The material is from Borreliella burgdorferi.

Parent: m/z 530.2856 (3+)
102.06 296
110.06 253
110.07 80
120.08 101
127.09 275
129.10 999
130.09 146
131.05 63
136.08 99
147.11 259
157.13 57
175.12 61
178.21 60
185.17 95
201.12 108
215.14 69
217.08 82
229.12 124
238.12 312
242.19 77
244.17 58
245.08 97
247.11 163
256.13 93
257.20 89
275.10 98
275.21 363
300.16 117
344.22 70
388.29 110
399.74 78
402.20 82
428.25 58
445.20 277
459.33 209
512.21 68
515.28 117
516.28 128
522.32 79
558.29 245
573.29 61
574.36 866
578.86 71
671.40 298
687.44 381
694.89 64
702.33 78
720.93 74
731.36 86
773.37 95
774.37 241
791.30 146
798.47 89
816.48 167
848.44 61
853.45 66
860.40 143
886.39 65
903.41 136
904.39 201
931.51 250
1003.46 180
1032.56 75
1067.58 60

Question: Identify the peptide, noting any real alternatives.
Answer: [Acetyl]-SAKDITDEIDAIKK
Estimated probability: 0.99
Other contenders: none close

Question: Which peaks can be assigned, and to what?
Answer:
y1+ +K: 147.11
y2+ +K: 275.21
y3+ +I: 388.29
y4+ +A: 459.33
y5+ +D: 574.36
y6+ +I: 687.44
y6++: 344.22
y7+ +E: 816.48
y8+ +D: 931.51
y9+ +T: 1032.56
y12++ +KDI: 694.89
b7+: 773.37
y1-H2O+: 129.10
y1-NH3+: 130.09
y2-H2O+: 257.20
y7-H2O+: 798.47
y7-H2O++: 399.74
a1+: 102.06
int IDA: 300.16
int AKDI: 428.25

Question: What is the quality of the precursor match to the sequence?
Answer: The m/z calculates to 530.2858, so the error is -0.4 ppm.